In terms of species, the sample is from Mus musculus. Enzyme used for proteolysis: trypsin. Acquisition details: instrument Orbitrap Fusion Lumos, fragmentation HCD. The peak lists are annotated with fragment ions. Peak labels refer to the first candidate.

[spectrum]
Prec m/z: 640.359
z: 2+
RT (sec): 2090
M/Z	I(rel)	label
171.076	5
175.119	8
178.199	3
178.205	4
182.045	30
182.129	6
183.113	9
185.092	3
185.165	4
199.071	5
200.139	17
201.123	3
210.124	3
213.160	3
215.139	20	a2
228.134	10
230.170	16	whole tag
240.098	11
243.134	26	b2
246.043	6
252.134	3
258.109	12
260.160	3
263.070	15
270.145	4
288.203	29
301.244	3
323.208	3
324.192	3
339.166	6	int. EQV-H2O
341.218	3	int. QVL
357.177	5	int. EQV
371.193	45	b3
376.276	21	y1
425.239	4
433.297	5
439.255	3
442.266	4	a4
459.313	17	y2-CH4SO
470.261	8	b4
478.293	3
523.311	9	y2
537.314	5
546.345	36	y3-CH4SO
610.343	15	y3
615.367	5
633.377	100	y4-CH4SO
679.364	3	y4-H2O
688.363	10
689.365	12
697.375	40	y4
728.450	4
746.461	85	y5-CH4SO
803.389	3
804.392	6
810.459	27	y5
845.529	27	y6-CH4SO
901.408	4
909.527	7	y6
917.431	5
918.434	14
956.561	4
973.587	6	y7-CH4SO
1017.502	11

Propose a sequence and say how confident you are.
1. LEQVLSSM[+15.9949]K[+229.1629] (0.99)

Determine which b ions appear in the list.
b2, b3 and b4.